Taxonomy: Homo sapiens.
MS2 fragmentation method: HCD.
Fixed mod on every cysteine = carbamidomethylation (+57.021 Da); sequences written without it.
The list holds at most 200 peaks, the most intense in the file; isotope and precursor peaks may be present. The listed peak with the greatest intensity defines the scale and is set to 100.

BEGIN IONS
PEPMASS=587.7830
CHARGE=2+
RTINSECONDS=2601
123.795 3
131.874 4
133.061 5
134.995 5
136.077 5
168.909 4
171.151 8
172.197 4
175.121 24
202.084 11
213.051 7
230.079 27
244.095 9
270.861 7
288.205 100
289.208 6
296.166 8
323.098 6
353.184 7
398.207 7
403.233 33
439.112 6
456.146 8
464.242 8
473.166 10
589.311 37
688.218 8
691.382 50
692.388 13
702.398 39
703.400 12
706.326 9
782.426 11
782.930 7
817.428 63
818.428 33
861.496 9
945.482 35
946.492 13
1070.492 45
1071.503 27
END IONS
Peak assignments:
175.121 y1
288.205 y2
403.233 y3
702.398 y5
817.428 y6
945.482 y7
230.079 b2
473.166 b4
464.242 y7-H2O^2+
213.051 b2-NH3
202.084 a2
244.095 internal DQ
289.208 y2 M+1
703.400 y5 M+1
818.428 y6 M+1
946.492 y7 M+1
Peptide candidates:
* NDQDLWDLR (prob. 99%)
Monoisotopic mass: 1173.5415 Da
Error: +8.5 ppm
Backbone bonds with an ion: 6 of 8
Measured neutral mass: 1173.551 Da
Residues whose order the peaks leave open: N1-D2, L5-W6